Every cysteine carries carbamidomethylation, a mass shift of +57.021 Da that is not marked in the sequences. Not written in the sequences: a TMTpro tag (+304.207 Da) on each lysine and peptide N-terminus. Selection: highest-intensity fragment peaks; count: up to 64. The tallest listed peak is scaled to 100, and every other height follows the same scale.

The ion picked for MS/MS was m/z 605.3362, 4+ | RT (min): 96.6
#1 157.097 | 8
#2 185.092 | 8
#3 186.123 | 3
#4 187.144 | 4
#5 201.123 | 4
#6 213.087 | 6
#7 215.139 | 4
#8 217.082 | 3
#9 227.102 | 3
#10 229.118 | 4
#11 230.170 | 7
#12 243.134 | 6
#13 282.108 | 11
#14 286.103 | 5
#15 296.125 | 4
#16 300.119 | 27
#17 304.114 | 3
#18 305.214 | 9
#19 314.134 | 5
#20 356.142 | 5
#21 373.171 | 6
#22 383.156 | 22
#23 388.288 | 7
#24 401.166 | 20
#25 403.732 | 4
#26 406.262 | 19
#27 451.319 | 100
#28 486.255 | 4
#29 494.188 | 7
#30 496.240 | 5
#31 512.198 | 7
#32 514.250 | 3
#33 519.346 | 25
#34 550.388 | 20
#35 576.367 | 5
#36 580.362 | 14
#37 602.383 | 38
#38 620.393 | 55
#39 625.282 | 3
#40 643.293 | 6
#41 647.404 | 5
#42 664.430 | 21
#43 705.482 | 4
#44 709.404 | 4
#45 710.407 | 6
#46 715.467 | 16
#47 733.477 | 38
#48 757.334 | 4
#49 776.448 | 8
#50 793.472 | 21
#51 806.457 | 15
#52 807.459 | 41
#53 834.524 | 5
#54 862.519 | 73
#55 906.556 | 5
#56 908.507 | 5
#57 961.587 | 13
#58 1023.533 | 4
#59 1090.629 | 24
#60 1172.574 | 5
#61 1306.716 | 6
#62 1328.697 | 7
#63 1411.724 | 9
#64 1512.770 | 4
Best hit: TITLEVEPSDTIENVK + a sodium ion in place of a proton (+21.982 Da) (site open)
Conf.: 90%
Precursor neutral mass: 2417.316 Da
Identified fragments: 451.32 (y1) | 862.52 (b5) | 620.39 (b3) | 602.38 (b3-H2O) | 733.48 (b4) | 300.12 (internal-PSD) | 519.35 (b2) | 664.43 (y3) | 793.47 (y4) | 401.17 (internal-PSDT) | 550.39 (y2) | 406.26 (b1) | 715.47 (b4-H2O) | 961.59 (b6) | 282.11 (internal-PSD-H2O) | 305.21 (intact tag) | 1411.72 (b10) | 185.09 (internal-PS) | 157.10 (internal-PS-CO) | 776.45 (y4-NH3) | 1306.72 (y9) | 243.13 (internal-LE) | 643.29 (internal-PSDTIE) | 286.10 (internal-SDT-H2O) | 906.56 (y5) | 647.40 (y3-NH3) | 834.52 (a5) | 201.12 (internal-EV-CO) | 215.14 (internal-IT) | 229.12 (internal-EV) | 187.14 (internal-IT-CO) | 705.48 (a4) | 1512.77 (b11) | 514.25 (internal-PSDTI) | 217.08 (internal-DT) | 304.11 (internal-SDT)

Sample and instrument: Sample: Mus musculus. Experimental condition: material: chondrocytes; extract: total protein (unenriched); fraction: 10. Proteolysis was carried out with trypsin. Instrument | Orbitrap Fusion Lumos.